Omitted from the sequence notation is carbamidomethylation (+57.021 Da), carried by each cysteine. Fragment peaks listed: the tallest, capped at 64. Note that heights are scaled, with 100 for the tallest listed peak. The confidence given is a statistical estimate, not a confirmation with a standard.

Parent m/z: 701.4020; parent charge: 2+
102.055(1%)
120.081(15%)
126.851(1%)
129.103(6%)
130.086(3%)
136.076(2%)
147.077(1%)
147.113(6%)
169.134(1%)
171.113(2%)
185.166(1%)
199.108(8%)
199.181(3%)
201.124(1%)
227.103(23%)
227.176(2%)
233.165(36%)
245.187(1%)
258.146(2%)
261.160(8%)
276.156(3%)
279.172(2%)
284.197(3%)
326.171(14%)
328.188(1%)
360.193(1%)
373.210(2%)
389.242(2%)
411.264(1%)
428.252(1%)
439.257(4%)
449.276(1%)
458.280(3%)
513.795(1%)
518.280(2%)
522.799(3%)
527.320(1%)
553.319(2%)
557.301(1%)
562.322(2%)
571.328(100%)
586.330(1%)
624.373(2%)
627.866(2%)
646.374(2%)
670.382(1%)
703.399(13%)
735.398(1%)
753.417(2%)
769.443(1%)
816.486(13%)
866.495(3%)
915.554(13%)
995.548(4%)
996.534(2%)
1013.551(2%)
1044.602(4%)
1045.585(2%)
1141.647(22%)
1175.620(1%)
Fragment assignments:
- y1, 147.113
- y2, 276.156
- y3, 389.242
- y4, 518.280
- y5, 646.374
- y6, 703.399
- y7, 816.486
- y8, 915.554
- y8++, 458.280
- y9, 1044.602
- y9++, 522.799
- y10, 1141.647
- y10++, 571.328
- y11++, 627.866
- b2, 261.160
- b5, 586.330
- y1-H2O, 129.103
- y1-NH3, 130.086
- y2-H2O, 258.146
- y8-H2O++, 449.276
- y9-H2O++, 513.795
- y10-H2O++, 562.322
- b9-H2O, 995.548
- b9-NH3, 996.534
- a2, 233.165
- internal-IG, 171.113
- internal-PE-CO, 199.108
- internal-PE, 227.103
- internal-PEV, 326.171
- internal-IGKE, 428.252
- internal-IPEV, 439.257
- internal-PEVIGK, 624.373
- imm(E), 102.055
- imm(F), 120.081
Leading candidate: FIPEVIGKEIEK
ID confidence: confident
Other contenders: -
Modifications: none; Elemental formula: C66H108N14O19; Monoisotopic mass: 1400.7915 Da; Explained intensity: 89%; Cleavages seen: 11 of 11; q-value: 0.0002; Residues whose order the peaks leave open: none

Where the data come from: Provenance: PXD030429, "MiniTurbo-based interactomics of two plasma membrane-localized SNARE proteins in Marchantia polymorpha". Derived from Marchantia polymorpha. Streptavidin or Myc-Trap pulldown, on-bead trypsin digestion, stage-tip desalting; nanoLC C18 (EASY-nLC) coupled to Q Exactive (Plus), DDA Top10/Top15 HCD. Protein digestion was performed with trypsin. Run on Q Exactive, fragmented with HCD.